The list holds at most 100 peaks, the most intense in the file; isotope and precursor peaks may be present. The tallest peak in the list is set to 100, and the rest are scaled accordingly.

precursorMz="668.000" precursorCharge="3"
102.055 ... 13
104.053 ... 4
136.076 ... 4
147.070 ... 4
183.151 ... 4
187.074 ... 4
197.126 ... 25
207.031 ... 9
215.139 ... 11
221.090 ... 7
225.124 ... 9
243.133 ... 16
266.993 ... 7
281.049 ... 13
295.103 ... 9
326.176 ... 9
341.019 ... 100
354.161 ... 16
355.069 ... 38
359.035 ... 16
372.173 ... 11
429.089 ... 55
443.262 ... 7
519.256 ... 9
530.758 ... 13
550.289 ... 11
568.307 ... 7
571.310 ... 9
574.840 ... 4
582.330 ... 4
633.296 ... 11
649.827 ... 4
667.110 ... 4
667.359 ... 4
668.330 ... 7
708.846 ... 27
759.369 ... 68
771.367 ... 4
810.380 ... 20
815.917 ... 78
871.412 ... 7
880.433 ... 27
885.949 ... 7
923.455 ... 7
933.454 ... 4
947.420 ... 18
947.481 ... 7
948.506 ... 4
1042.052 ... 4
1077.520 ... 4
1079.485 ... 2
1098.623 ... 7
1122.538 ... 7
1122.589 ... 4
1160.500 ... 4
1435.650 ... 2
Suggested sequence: ELELTENLLHQYNTER
Probability: 99%
Not ruled out: none
Modifications: none; Matched intensity: 45%; Backbone bonds with an ion: 8 of 15; Neutral mass: 2000.978 Da
Identified fragments:
102.055  a1
136.076  immonium Y
215.139  a2
225.124  b2-H2O
243.133  b2
354.161  b3-H2O
372.173  b3
519.256  y4
530.758  y8++
568.307  b5-H2O
708.846  y11++
759.369  y12++
810.380  y6
815.917  y13++
871.412  y14-H2O++
880.433  y14++
947.420  y7

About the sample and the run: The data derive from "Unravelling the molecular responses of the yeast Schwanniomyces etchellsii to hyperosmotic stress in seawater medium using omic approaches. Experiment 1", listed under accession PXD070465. Recorded for this sample: organism: Schwanniomyces etchellsii; strain: CECT 11406; material: yeast cells. Enzymatic digestion was performed using trypsin. These spectra were measured on TripleTOF 6600+.